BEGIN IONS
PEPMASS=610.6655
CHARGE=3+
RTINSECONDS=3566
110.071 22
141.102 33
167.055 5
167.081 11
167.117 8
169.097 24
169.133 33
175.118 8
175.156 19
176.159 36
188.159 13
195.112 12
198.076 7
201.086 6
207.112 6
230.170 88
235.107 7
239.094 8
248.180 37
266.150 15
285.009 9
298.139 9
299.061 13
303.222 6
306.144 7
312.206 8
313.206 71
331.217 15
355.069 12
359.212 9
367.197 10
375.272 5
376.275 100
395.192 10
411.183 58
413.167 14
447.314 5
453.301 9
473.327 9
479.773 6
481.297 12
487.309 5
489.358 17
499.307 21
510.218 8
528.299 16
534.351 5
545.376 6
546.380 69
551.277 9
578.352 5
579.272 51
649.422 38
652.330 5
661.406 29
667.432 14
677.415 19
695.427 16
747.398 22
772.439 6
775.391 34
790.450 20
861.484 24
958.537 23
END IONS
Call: (+229.16)-T(+79.97)PAPVPPAEDGIK(+229.16)
Confidence: 99%
PTMs: a TMT 6/10/11-plex tag on the N-terminus, phosphorylation on T1 and a TMT 6/10/11-plex tag on K13
Molecular formula: C74[13C]8H135N16[15N]2O26P
Theoretical neutral mass: 1828.9742 Da
Intensity explained: 53%
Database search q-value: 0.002
Protein match: Chromodomain-helicase-DNA-binding protein 4 (CHD4, Q14839)
Position in protein: 1553-1565
Protein's organism: Homo sapiens
Measured neutral mass: 1828.975 Da
Specificity: one end was not made by the enzyme
Assigned peaks: whole tag (230.170); internal PAP (266.150); internal PAE (298.139); y(1) (376.275); internal PPAE (395.192); b(1) (411.183); internal PAED (413.167); y(7)^2+ (479.773); b(3)-H3PO4 (481.297); y(2) (489.358); internal PPAED (510.218); y(8)^2+ (528.299); y(3) (546.380); a(3) (551.277); b(4)-H3PO4 (578.352); b(3) (579.272); y(4) (661.406); b(5)-H3PO4 (677.415); a(5) (747.398); y(5)-H2O (772.439); b(5) (775.391); y(5) (790.450); y(6) (861.484); y(7) (958.537)

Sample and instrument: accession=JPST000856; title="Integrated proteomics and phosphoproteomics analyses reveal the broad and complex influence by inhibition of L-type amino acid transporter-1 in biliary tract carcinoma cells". Species: Homo sapiens. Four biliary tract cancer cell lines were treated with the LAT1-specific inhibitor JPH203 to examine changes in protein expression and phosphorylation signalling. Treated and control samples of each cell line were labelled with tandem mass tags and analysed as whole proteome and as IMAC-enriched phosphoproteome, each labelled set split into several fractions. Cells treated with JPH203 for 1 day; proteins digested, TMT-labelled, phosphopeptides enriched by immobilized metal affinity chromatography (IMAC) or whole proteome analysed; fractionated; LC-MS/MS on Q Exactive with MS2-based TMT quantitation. The digest was prepared with trypsin. Instrument for these spectra: Q Exactive.